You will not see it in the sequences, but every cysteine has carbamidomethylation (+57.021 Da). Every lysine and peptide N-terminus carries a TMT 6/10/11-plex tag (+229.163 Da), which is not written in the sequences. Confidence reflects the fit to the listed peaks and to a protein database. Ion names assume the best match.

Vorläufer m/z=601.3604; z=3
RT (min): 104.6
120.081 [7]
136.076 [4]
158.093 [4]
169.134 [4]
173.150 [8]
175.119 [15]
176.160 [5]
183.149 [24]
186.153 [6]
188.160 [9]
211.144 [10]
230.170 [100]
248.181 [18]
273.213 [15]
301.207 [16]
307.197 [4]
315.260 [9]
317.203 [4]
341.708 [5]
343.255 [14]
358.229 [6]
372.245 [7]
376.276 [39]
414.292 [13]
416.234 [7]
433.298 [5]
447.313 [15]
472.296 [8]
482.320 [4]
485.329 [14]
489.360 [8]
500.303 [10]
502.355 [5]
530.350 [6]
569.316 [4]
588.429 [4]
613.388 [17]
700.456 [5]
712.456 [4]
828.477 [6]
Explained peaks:
mz,ion
376.276,y1 +K
447.313,y2 +A
343.255,b1 +I
414.292,b2 +A
485.329,b3 +A
613.388,b4 +Q
828.477,b6 +SQ
530.350,y3-CH4SO
700.456,y5-CH4SO
315.260,a1
230.170,intact tag
Sequence: IAAQSQPIVAM[Oxidation]AK
How sure: secure, 99%
Formula: C74[13C]8H142N18[15N]2O22S
Calculated monoisotopic mass: 1801.0537 Da
Error: +3.1 ppm
Explained intensity: 51%
Backbone bonds with an ion: 7 of 12
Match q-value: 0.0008
Order not fixed by the main ion series: S5-Q6, P7-M11

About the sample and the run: The analysed material came from Emiliania huxleyi. Proteolysis: trypsin. Note that the data were acquired on Q Exactive HF with HCD fragmentation.